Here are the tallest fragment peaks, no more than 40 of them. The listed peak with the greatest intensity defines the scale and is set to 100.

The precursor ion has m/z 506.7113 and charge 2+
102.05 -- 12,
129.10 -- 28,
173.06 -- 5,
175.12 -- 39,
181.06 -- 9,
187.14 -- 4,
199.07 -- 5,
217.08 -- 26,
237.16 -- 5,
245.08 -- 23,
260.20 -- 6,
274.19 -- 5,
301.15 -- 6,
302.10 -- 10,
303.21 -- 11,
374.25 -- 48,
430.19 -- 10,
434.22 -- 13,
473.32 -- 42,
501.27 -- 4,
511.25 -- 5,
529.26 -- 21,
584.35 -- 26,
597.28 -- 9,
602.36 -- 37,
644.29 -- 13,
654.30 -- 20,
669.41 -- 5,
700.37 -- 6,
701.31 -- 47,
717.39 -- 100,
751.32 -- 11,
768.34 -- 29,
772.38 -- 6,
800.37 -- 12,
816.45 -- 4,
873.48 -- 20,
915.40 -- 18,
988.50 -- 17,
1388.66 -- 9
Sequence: DENGYC[+57.0215]VR
Match confidence: 0.99
Lower-ranked matches: nothing close
Elemental formula: C40H61N13O16S; Backbone bonds with an ion: 6 of 7; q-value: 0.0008; Order taken from the database: D1-E2
Identified fragments: 102.05 -> E immonium | 175.12 -> y1 | 217.08 -> a2 | 245.08 -> b2 | 274.19 -> y2 | 434.22 -> y3 | 597.28 -> y4 | 654.30 -> y5 | 751.32 -> y6-NH3 | 768.34 -> y6

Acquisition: The digesting enzyme was trypsin. The measurements were made on Orbitrap Fusion Lumos.